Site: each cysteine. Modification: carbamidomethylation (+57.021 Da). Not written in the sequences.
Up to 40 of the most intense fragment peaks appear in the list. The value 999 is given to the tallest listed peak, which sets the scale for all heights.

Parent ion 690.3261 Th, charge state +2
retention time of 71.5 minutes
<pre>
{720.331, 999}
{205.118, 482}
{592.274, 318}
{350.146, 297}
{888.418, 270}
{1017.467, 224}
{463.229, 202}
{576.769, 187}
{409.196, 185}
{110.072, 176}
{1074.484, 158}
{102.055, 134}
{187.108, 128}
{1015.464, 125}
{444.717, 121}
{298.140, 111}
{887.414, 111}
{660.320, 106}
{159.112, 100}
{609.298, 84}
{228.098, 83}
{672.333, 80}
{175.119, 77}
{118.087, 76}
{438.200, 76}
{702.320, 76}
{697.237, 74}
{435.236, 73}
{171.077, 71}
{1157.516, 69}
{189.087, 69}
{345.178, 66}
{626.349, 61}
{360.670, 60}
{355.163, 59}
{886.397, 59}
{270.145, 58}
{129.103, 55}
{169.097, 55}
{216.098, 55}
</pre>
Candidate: [Delta:H(2)C(2)]-EGHLEQPAEGTSV [moderate, 80%]; none of these [very low, 20%]
Assignments: 102.055 Imm-E | 110.072 Imm-H | 118.087 y(1) | 169.097 int PA | 171.077 int TS-18 | 187.108 y(2)-18 | 189.087 int TS | 205.118 y(2) | 298.140 int PAE | 345.178 y(4)-18 | 350.146 b(3) | 355.163 int EQP | 360.670 b(6)(2+) | 409.196 b(7)(2+) | 435.236 a(4) | 444.717 b(8)(2+) | 463.229 b(4) | 592.274 b(5) | 660.320 y(7) | 702.320 b(6)-18 | 720.331 b(6) | 888.418 b(8) | 1017.467 b(9) | 1074.484 b(10) | 1157.516 b(11)-18

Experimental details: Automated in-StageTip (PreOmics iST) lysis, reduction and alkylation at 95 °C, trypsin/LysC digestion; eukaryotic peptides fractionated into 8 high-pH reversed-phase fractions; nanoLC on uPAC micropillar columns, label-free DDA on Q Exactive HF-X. Experimental condition: organism: Gallus gallus; fraction: high-pH fraction 7. Proteins were subjected to digestion with trypsin. The method of fragmentation was HCD.